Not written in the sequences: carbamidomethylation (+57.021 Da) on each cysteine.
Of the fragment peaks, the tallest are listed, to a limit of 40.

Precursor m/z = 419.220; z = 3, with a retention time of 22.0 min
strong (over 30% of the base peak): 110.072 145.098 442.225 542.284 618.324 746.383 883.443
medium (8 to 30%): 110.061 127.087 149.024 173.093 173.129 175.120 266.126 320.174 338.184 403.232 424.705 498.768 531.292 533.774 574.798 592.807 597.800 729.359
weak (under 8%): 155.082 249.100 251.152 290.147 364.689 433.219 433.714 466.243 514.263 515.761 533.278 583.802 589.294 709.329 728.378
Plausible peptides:
1. ATSIHQSQLDR | 99%
Elemental formula: C51H86N18O19
Calculated monoisotopic mass: 1254.6317 Da
Matched intensity: 84%
Bond coverage: 10 of 10
Source protein: TNF receptor-associated factor 1 (TRAF1, Q13077)
Taxon: Homo sapiens
Fragment assignments:
- y7(2+), 442.225
- y6, 746.383
- y5, 618.324
- y9(2+), 542.284
- a2, 145.098
- imm H, 110.072
- y7, 883.443
- y1, 175.120
- y10(2+), 592.807
- b2, 173.093
- y3, 403.232
- int SIH, 338.184
- int SIH-H2O, 320.174
- y6-NH3, 729.359
- y9-NH3(2+), 533.774
- y8(2+), 498.768
- y4, 531.292
- int HQ, 266.126
- y2, 290.147
- y7-NH3(2+), 433.714
- int IH, 251.152
- y6-H2O, 728.378
- b2-H2O, 155.082
- y4-NH3, 514.263
- int SIHQ, 466.243
- y10-H2O(2+), 583.802
- y7-H2O(2+), 433.219
- y9-H2O(2+), 533.278
- y6-H2O(2+), 364.689

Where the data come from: organism=Homo sapiens. How were the ions fragmented? By HCD.